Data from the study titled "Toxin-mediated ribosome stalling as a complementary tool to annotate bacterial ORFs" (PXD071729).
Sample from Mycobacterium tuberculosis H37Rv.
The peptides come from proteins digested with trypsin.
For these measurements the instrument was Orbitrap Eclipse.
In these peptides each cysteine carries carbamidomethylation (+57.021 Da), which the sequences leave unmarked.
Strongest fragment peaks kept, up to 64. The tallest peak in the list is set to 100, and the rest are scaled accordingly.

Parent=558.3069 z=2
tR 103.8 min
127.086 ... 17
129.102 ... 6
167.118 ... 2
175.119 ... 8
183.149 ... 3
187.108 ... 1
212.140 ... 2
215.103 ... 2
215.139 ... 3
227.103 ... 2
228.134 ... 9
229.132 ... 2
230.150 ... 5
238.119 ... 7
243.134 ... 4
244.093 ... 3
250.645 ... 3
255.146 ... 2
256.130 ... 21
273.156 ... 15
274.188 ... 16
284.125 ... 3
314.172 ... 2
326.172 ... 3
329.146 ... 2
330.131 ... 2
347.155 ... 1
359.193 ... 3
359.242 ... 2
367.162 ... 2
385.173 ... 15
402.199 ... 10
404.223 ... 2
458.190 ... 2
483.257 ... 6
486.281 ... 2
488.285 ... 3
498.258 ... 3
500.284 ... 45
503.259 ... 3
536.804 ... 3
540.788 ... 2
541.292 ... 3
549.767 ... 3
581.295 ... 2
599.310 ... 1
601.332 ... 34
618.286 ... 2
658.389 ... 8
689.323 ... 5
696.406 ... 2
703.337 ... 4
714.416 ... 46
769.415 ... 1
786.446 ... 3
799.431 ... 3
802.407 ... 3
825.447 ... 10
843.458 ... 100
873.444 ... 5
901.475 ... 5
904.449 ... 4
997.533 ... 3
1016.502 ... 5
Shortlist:
1) TLVEGVADGVR (fairly high)
PTMs: none
Monoisotopic mass: 1114.5982 Da
Explained intensity: 8%
Bonds covered: 4 of 10
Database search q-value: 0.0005
Protein's organism: Mycobacterium tuberculosis
Neutral mass: 1114.599 Da
Residues whose order the peaks leave open: T1-L2, E4-G9
Peak identities:
| m/z | ion |
|---|---|
| 274.188 | y2 |
| 175.119 | y1 |
| 901.475 | y9 |
| 215.139 | b2 |
| 997.533 | y10-NH3 |
| 802.407 | y8 |
| 599.310 | y6-NH3 |